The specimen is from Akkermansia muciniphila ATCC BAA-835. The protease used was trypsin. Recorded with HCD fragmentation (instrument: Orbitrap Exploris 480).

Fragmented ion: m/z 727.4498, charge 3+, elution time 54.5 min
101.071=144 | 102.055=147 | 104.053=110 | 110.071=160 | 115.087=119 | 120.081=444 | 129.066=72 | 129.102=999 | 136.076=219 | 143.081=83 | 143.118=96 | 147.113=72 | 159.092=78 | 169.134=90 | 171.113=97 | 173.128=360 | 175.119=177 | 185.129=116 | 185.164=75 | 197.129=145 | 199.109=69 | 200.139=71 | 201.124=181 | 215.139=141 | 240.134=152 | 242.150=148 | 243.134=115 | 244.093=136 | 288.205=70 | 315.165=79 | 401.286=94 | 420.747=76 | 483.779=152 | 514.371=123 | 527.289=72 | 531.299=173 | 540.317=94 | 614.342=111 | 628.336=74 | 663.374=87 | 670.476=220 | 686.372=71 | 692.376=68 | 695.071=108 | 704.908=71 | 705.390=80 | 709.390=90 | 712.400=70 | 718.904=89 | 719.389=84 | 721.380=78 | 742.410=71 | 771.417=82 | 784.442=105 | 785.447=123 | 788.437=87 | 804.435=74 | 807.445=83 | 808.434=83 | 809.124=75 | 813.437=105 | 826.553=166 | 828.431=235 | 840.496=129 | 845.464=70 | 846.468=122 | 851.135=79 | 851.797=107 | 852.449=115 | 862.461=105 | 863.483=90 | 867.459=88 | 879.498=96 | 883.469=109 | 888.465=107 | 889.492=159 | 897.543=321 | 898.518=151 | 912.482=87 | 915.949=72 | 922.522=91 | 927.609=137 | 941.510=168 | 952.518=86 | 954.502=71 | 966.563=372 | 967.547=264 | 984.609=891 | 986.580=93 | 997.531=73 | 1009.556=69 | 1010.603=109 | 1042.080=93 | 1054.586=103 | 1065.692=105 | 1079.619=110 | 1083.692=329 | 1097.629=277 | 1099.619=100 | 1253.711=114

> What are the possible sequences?
KAMSLPVIGSIVGTVGGVLLIR - fairly high, 90%

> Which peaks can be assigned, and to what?
y1 (175.119), y2 (288.205), y3 (401.286), y4 (514.371), y8 (826.553), y9 (927.609), y10 (984.609), y11 (1083.692), b2 (200.139), b5 (531.299), b8 (840.496), b8^2 (420.747), b11 (1097.629), b13 (1253.711), b17^2 (784.442), y11-18 (1065.692), b9-18 (879.498), b10-18 (966.563), b10-17 (967.547), b10-18^2 (483.779), b11-18 (1079.619), b11-18^2 (540.317), b15-17^2 (718.904), internal-GTVG (315.165), Imm-M (104.053)